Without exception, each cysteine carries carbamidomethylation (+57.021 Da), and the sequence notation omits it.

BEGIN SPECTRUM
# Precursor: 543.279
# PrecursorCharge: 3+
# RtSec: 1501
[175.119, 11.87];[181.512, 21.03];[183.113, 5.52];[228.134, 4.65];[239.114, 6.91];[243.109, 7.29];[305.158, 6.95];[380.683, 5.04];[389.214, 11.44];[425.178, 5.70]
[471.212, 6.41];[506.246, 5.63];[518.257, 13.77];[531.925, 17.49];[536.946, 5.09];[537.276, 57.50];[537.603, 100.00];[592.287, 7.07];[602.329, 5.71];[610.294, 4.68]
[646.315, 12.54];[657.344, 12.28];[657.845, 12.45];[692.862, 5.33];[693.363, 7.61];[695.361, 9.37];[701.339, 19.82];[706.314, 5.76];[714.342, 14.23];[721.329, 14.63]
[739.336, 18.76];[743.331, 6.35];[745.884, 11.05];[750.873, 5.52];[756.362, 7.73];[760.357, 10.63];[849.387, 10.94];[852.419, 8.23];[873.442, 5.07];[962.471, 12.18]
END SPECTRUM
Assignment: HTADLKLQEGQTMR
Match probability: 99%
Alternative assignments: n/a
Modifications: none; Formula: C67H114N22O23S; Monoisotopic mass: 1626.8148 Da; Bonds covered: 8 of 13; From protein: NECAP PHear domain-containing protein (CHLRE_07g318000v5, A0A2K3DIU6); Location: 122-135; Species: Chlamydomonas reinhardtii; Observed mass: 1626.815 Da; Order not shown by the fragments: A3-D4, L5-K6, G10-M13
Fragment assignments: 175.12 is y1; 239.11 is b2; 425.18 is b4; 537.28 is precursor-H2O+++; 537.60 is precursor-NH3+++; 592.29 is y5; 602.33 is y10++; 695.36 is y12++; 721.33 is y6; 745.88 is y13++; 849.39 is y7; 962.47 is y8
Further peaks fit a co-eluting peptide: QVQRDELNQEVDR (3+, m/z 543.60): 228.13 is b2; 389.21 is y3; 518.26 is y4; 646.32 is y5; 756.36 is b6; 760.36 is y6; 873.44 is y7

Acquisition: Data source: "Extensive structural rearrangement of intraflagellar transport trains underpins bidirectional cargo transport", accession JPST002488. Sample origin: Chlamydomonas reinhardtii. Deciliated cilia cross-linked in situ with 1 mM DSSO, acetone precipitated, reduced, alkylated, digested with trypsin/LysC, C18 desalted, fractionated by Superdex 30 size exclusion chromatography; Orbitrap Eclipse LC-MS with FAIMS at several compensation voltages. Recorded for this sample: strain: CC-4422 (dhc1b-3, mt+); genotype: dhc1b-3 temperature-sensitive dynein-2 heavy chain mutant; material: cilia; treatment: 34 °C for 10 hours, in situ DSSO cross-linking; medium: Tris-acetate-phosphate (TAP); extract: DSSO cross-linked peptides, size exclusion chromatography fraction; fraction: SEC B12. The proteins were cleaved with trypsin. MS instrument: Orbitrap Eclipse.